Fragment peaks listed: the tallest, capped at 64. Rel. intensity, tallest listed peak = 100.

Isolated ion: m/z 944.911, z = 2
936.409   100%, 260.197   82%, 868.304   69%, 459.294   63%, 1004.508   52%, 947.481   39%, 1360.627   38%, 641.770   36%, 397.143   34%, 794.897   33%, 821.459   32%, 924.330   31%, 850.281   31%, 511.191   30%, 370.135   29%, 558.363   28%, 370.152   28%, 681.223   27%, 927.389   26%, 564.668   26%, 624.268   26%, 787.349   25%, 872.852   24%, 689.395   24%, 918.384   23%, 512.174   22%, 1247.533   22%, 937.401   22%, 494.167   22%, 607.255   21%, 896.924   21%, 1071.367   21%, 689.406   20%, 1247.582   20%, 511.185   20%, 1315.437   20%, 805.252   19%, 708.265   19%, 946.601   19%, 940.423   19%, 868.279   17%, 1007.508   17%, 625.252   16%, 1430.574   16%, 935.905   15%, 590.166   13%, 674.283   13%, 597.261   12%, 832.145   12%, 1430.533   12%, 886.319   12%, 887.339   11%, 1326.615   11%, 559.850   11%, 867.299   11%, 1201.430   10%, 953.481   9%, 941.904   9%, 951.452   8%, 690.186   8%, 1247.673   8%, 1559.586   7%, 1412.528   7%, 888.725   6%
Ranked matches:
- EGGGNNLY[Phospho]GEEMVQALK 0.99
PTMs: phosphorylation on Y8
Formula: C76H122N21O31PS
Explained intensity: 45%
Bonds covered: 9 of 16
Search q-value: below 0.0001
Precursor neutral mass: 1887.807 Da
Residues the ladder does not order: E1-N6, Q14-A15, L16-K17
Interpreted peaks: 260.197 y2, 459.294 y4, 558.363 y5, 689.406 y6, 947.481 y8, 1004.508 y9, 1247.533 y10, 624.268 y10 2+, 1360.627 y11, 1071.367 b10, 1430.533 b13, 397.143 b5-H2O, 511.191 b6-H2O, 512.174 b6-NH3, 625.252 b7-NH3, 867.299 b8-H2O, 868.279 b8-NH3, 924.330 b9-H2O, 1412.528 b13-H2O, 935.905 parent-H2O 2+, 936.409 parent-NH3 2+

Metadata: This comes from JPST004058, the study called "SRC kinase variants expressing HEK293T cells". The specimen is from Homo sapiens. Sample details: strain: HEK293T; material: cell lysate; extract: TiO2 phosphopeptide enrichment. Digestion enzyme: trypsin.